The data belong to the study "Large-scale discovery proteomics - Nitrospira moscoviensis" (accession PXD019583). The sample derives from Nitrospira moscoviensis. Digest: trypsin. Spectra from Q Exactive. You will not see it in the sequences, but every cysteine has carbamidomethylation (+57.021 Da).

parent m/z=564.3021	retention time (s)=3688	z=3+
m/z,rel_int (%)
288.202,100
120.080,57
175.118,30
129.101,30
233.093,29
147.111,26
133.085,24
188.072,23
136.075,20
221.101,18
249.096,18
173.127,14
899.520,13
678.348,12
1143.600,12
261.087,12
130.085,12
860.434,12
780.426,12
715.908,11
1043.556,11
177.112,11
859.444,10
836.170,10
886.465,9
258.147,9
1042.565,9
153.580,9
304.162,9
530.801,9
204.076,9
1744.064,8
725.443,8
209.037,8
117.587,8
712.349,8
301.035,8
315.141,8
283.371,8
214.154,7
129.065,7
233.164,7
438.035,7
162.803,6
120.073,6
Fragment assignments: 136.08: immonium Y, 175.12: y1, 233.09: a2, 261.09: b2, 288.20: y2, 530.80: y9++, 715.91: y13++, 780.43: y14++, 1042.57: y9-H2O, 1043.56: y9-NH3
Peptide: METGVIAGYPLRDIR
Reliability: 90%
Next best: none close
Modified residues: none | Chemical formula: C74H123N21O22S | Theoretical neutral mass: 1689.8872 Da | Share of listed intensity explained: 35% | Bond coverage: 5 of 14 | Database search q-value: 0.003 | From protein: Elongation factor G (fusA, A0A0K2G9I2) | Location: 549-563 | Residues the ladder does not order: T3-I6, A7-D13